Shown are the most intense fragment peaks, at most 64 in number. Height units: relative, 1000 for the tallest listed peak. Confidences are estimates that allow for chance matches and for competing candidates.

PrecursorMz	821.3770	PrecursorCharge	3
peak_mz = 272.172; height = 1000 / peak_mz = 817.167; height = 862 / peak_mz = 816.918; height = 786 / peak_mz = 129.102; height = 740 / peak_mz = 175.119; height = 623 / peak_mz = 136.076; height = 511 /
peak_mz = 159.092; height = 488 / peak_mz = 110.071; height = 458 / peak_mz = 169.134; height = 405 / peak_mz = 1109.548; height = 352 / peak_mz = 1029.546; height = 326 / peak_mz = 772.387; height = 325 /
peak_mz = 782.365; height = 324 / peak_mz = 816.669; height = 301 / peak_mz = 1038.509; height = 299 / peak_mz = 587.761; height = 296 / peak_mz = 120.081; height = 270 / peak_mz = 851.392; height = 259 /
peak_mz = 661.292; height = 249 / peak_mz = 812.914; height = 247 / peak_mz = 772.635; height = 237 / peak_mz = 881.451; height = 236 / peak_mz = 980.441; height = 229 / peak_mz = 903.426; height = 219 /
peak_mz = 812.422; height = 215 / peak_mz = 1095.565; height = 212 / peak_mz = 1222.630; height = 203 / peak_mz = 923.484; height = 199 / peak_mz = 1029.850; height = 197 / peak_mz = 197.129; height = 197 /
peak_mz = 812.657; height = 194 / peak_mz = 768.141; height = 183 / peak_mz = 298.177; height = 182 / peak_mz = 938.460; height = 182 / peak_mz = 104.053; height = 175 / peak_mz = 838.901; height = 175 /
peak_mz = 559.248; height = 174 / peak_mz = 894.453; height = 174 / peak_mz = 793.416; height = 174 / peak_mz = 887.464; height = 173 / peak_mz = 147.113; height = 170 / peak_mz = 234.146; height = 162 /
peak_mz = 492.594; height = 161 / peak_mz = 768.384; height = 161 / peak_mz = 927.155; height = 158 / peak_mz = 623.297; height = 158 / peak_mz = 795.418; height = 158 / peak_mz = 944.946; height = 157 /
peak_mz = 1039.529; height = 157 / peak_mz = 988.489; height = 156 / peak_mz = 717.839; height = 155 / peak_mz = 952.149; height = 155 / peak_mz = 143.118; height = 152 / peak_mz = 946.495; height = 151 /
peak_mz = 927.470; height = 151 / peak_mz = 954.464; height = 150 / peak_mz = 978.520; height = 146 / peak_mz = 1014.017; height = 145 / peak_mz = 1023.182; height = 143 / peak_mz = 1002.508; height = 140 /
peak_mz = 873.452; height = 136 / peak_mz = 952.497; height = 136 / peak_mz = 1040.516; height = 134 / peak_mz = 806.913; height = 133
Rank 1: EGWNTSIDC(+71.04)YLADGGYEELKK
How sure: 35%
Measured neutral mass: 2461.109 Da
Labelled peaks: 129.102 = y1-H2O | 136.076 = Y immonium | 159.092 = W immonium | 1109.548 = y10 | 1038.509 = y9 | 1222.630 = y11 | 923.484 = y8 | 147.113 = y1

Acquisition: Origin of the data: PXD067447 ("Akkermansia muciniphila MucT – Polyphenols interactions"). Organism(s): Akkermansia muciniphila ATCC BAA-835. The sample: strain: MucT (ATCC BAA-835); material: cells; medium: basal medium; treatment: vehicle control; time: 12 h. enzyme=trypsin. Instrument: Orbitrap Exploris 480, HCD.